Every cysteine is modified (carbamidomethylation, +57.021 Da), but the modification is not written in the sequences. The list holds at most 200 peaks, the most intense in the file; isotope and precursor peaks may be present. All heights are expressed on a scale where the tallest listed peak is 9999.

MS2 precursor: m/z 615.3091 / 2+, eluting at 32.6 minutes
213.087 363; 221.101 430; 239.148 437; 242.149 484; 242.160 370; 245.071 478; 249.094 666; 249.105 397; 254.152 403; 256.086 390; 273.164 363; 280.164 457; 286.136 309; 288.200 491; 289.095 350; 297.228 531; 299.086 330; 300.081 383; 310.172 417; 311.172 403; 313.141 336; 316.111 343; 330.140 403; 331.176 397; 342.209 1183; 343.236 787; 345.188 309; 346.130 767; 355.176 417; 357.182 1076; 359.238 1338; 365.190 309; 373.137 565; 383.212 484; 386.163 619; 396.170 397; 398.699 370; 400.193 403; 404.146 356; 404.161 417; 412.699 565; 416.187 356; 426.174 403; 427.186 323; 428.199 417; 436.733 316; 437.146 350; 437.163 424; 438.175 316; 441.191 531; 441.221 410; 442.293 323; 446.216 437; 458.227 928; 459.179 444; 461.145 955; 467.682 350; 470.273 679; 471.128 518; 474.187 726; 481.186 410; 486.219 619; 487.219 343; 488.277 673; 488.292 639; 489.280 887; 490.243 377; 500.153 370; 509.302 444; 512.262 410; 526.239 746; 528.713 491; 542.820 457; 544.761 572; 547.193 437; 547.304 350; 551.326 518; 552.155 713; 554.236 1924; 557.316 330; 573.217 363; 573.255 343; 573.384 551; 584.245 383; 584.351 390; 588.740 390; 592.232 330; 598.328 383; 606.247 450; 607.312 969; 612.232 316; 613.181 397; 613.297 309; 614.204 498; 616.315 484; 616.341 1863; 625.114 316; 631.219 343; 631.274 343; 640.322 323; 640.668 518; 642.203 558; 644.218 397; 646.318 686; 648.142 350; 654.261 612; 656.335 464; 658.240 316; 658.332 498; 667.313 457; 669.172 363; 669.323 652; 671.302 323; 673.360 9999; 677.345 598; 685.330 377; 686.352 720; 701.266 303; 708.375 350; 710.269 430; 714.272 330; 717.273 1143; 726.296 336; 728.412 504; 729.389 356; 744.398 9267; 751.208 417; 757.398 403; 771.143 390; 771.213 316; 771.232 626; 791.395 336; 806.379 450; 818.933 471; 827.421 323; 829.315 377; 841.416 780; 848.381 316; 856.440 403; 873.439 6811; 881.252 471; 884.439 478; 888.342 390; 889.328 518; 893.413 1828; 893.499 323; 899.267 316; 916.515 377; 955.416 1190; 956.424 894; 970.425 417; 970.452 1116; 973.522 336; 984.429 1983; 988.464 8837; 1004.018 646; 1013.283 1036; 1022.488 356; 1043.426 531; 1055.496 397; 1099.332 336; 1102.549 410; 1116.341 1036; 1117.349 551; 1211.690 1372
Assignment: AGLDEAGQEALR
Posterior probability: 99%
Modified residues: none
Mass error: -0.9 ppm
Share of listed intensity explained: 37%
Backbone bonds with an ion: 8 of 11
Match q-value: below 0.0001
Order taken from the database: A1-L3, G7-Q8
Peaks accounted for:
mz,ion
288.200,y2
359.238,y3
488.277,y4
673.360,y6
744.398,y7
873.439,y8
988.464,y9
242.149,b3
486.219,b5
1055.496,b11
342.209,y3-NH3
470.273,y4-H2O
598.328,y5-H2O
656.335,y6-NH3
970.452,y9-H2O
286.136,GLD internal
316.111,DEA internal
386.163,EAGQ internal
487.219,b5 iso1

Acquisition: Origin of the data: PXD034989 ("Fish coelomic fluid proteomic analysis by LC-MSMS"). Cleavage enzyme: trypsin. Which instrument? timsTOF Pro.